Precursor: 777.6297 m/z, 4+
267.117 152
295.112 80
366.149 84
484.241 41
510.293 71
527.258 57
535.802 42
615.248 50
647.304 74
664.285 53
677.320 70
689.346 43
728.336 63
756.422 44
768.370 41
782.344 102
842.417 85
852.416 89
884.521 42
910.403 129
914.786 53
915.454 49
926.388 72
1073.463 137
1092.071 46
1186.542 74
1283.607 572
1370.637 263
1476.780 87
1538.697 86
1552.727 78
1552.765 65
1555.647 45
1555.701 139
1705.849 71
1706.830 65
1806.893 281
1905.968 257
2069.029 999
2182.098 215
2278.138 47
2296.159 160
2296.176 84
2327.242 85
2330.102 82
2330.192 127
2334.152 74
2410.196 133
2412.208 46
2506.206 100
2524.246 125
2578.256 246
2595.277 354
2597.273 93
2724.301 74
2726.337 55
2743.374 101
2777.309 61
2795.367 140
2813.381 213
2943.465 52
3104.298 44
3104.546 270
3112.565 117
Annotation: 267.117: a2; 295.112: b2; 366.149: b3; 510.293: y4; 535.802: y9 2+; 756.422: y6; 884.521: y7; 914.786: y23 3+; 926.388: b8; 1476.780: y12; 1705.849: y14; 1806.893: y15; 1905.968: y16; 2069.029: y17; 2182.098: y18; 2278.138: y19-H2O; 2296.159: y19; 2410.196: y20; 2506.206: y21-H2O; 2524.246: y21; 2578.256: y22-NH3; 2595.277: y22; 2795.367: y24-H2O; 2813.381: y24
Leading candidate: YMAFANNNIYVTNDKYDGEKFVSIYK
Confidence in the match: 99%
Elemental formula: C143H207N33O43S | Theoretical neutral mass: 3106.4746 Da | Mass error: +4.8 ppm | Share of listed intensity explained: 51%

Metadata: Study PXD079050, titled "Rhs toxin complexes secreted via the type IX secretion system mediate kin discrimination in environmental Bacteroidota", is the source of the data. Sampled organism(s): Chryseobacterium nematophagum. The proteins underwent trypsin digestion. Tandem mass spectra were obtained on timsTOF HT.